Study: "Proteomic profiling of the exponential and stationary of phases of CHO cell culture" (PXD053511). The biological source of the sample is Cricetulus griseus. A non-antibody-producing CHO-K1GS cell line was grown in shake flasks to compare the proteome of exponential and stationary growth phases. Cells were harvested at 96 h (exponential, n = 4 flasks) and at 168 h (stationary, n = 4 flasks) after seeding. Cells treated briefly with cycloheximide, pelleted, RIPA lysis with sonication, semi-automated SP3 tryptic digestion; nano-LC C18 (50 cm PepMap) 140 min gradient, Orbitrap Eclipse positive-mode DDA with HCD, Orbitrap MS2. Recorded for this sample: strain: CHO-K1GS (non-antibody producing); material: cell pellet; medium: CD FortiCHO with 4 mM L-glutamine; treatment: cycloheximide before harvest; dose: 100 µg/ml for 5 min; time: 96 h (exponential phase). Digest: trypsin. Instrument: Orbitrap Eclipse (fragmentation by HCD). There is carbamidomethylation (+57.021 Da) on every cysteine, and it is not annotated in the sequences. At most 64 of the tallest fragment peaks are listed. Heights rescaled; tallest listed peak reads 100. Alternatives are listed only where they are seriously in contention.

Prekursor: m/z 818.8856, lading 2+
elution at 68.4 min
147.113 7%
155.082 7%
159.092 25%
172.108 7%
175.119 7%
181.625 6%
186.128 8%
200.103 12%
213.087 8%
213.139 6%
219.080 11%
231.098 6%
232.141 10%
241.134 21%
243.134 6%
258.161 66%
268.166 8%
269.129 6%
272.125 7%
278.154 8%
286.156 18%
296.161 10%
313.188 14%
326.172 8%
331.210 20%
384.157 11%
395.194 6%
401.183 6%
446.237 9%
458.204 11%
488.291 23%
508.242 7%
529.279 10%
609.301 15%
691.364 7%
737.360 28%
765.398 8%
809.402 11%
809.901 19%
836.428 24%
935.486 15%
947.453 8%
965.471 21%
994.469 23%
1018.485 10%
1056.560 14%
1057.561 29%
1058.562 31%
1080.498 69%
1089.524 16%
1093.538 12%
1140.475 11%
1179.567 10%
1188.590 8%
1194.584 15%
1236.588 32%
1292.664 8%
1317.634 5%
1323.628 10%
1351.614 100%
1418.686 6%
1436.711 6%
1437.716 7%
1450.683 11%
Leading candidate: WVDGVDEVQYDVGR, 0.99
Cleavages seen: 13 of 13
Residues whose order the peaks leave open: none
Peak annotations: 159.09 (W immonium); 175.12 (y1); 232.14 (y2); 258.16 (a2); 272.13 (int(VDG)); 286.16 (b2); 331.21 (y3); 401.18 (b3); 446.24 (y4); 458.20 (b4); 609.30 (y5); 737.36 (y6); 836.43 (y7); 947.45 (y8-H2O); 965.47 (y8); 1080.50 (y9); 1179.57 (y10); 1236.59 (y11); 1351.61 (y12); 1450.68 (y13)